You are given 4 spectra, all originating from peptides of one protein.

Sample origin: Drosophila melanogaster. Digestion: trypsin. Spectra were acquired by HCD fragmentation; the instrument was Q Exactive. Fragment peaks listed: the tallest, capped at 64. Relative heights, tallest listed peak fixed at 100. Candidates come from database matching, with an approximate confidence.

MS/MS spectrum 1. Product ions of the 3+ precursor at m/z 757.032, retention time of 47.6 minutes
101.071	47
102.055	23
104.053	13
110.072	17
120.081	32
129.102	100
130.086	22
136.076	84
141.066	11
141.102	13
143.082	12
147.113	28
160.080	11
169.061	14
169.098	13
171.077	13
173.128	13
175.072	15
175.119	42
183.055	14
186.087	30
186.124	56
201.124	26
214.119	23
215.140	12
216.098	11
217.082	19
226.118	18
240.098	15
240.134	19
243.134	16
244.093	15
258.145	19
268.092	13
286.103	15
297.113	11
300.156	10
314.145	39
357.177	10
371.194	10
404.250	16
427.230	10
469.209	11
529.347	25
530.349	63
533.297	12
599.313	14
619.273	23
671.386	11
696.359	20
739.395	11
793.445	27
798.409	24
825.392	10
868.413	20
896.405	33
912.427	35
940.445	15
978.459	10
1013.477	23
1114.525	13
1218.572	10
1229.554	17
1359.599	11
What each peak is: y1 at 147.113 | y3 at 404.250 | y4 at 533.297 | y5 at 696.359 | y6 at 825.392 | y7 at 912.427 | y8 at 1013.477 | y9 at 1114.525 | y10 at 1229.554 | b2 at 186.087 | b3 at 314.145 | b4 at 427.230 | b7 at 798.409 | y1-H2O at 129.102 | y1-NH3 at 130.086 | y2-H2O at 258.145 | b2-NH3 at 169.061 | DQI internal at 357.177 | QIE internal at 371.194 | immonium Q at 101.071 | immonium E at 102.055 | immonium Y at 136.076
Sequence: ANQIKDQIEDTTSEYEKEK - 0.99

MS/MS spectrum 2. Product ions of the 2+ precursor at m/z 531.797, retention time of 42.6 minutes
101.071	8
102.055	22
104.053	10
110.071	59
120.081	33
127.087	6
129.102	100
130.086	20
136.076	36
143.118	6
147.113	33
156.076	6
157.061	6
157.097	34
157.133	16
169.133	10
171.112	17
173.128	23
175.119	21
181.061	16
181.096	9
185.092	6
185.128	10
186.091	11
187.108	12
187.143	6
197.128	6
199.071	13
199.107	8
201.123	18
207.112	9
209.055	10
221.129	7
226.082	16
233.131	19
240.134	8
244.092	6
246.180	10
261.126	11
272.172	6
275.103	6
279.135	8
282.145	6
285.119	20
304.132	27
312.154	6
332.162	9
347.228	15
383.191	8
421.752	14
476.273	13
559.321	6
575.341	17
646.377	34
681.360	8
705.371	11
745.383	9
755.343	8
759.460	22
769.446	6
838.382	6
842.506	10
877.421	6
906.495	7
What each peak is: y1 at 147.113 | y2 at 246.180 | y3 at 347.228 | y4 at 476.273 | y5 at 575.341 | y6 at 646.377 | y7 at 759.460 | y8 at 906.495 | b2 at 157.097 | b3 at 304.132 | y1-NH3 at 130.086 | b3-CH4SO at 240.134 | a2 at 129.102 | M[Oxidation]LA internal at 332.162 | immonium E at 102.055 | immonium M at 104.053
Sequence: GVM[Oxidation]LAVETVK - 0.99

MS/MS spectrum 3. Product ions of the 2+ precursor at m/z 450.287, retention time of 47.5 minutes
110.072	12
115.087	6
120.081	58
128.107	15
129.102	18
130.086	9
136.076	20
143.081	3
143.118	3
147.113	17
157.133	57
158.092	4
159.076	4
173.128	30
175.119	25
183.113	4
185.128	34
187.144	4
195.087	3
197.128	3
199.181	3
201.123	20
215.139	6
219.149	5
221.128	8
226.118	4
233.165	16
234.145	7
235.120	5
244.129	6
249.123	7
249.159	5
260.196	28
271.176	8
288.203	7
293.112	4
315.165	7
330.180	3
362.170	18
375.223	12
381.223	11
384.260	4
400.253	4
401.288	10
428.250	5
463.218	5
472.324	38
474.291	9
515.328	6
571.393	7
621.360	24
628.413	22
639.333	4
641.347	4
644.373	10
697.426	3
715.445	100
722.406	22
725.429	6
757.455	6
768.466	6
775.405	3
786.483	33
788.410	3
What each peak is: y1 at 175.119 | y2 at 288.203 | y3 at 401.288 | y4 at 472.324 | y5 at 571.393 | y6 at 628.413 | y7 at 715.445 | y8 at 786.483 | b2 at 185.128 | b5 at 428.250 | y1-NH3 at 158.092 | y2-NH3 at 271.176 | y3-NH3 at 384.260 | y8-H2O at 768.466 | a2 at 157.133 | a5 at 400.253 | AS internal at 159.076 | SGV-H2O internal at 226.118 | SGV internal at 244.129 | ASGV internal at 315.165
Sequence: LASGVALLR - 0.99

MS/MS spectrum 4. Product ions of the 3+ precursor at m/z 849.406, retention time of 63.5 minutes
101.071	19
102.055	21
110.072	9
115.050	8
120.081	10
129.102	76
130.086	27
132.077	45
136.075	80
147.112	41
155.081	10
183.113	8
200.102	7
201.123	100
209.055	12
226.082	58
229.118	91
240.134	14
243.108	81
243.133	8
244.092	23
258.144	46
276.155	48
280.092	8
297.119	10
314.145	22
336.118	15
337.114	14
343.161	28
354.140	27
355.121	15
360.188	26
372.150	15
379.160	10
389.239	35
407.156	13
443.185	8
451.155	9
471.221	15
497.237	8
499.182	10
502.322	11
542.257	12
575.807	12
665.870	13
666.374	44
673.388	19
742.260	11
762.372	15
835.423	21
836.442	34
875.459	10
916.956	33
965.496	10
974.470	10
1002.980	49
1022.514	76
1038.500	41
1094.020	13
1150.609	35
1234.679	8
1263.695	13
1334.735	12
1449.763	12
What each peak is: y1 at 147.112 | y2 at 276.155 | y3 at 389.239 | y4 at 502.322 | y6 at 673.388 | y7 at 836.442 | y8 at 965.496 | y9 at 1022.514 | y10 at 1150.609 | y10(2+) at 575.807 | y11 at 1263.695 | y12 at 1334.735 | y13 at 1449.763 | y15(2+) at 835.423 | y16(2+) at 916.956 | y17(2+) at 974.470 | y18(2+) at 1002.980 | y19(2+) at 1038.500 | b2 at 229.118 | b3 at 343.161 | b4 at 471.221 | b5 at 542.257 | y1-H2O at 129.102 | y1-NH3 at 130.086 | y2-H2O at 258.144 | y20-NH3(2+) at 1094.020 | a2 at 201.123 | QA internal at 200.102 | EN-H2O internal at 226.082 | NQ internal at 243.108 | IE internal at 243.133 | EN internal at 244.092 | NQA internal at 314.145 | GDY internal at 336.118 | ENQ-H2O internal at 354.140 | ENQ internal at 372.150 | AGDY internal at 407.156 | ENQA internal at 443.185 | DYGY internal at 499.182 | immonium Q at 101.071 | immonium E at 102.055 | immonium Y at 136.075
Sequence: VENQAGDYGYDALKGEYGNLIEK - 0.99

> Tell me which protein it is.
Heat shock protein 60A (Hsp60A, O02649).

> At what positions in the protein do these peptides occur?
GVMLAVETVK (139-148), ANQIKDQIEDTTSEYEKEK (367-385), LASGVALLR (393-401), VENQAGDYGYDALKGEYGNLIEK (490-512).

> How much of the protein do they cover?
Out of 573 residues, 61; that is 11%.